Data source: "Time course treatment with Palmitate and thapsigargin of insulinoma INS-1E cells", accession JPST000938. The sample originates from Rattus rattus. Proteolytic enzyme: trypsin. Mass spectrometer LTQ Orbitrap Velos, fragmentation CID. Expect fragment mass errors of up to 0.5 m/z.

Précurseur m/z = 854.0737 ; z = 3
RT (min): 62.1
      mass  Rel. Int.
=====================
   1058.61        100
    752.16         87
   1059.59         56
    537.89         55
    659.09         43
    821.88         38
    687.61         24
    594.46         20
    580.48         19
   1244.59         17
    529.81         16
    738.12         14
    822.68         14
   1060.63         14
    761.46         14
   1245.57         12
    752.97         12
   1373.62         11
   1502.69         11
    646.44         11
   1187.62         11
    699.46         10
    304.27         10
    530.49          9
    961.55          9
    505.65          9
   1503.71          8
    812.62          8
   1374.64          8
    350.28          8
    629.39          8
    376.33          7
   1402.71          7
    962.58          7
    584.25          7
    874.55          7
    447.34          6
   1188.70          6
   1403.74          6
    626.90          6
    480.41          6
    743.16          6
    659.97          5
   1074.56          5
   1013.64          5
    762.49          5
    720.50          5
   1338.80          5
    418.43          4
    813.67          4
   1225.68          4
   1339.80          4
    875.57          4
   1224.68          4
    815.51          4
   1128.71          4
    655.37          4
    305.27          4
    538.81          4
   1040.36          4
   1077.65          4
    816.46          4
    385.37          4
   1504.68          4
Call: (itraq8)-AAHDLM(ox)DIEGEPSLDC(cam)TPIR
Confidence: 90%
Alternative assignments: none close
Modified residues: an iTRAQ 8-plex tag on the N-terminus, oxidation on M6 and carbamidomethylation on C16
Theoretical neutral mass: 2559.2252 Da
Precursor error: -10.1 ppm
Precursor neutral mass: 2559.199 Da
Residues whose order the peaks leave open: I8-E9, G10-E11, C16-T17, P18-R20
Peaks accounted for: b4²⁺ = 350.28; b1 = 376.33; y3 = 385.37; b2 = 447.34; b6²⁺ = 480.41; y9²⁺ = 529.81; b7²⁺ = 537.89; b3 = 584.25; y10²⁺ or b8²⁺ = 594.46; y5-NH3 = 629.39; y5 = 646.44; b9²⁺ = 659.09; y12²⁺ or b10²⁺ = 687.61; b4 = 699.46; b11²⁺ = 752.16; y6 = 761.46; y6 iso1 = 762.49; b5 = 812.62; b5 iso1 = 813.67; y7 = 874.55; y7 iso1 = 875.57; y8 = 961.55; y9 = 1058.61; y9 iso1 = 1059.59; b7 = 1074.56; y10 or b8 = 1187.62; y11 = 1244.59; y11 iso1 = 1245.57; y12 or b10 = 1373.62; b11 = 1502.69; b11 iso1 = 1503.71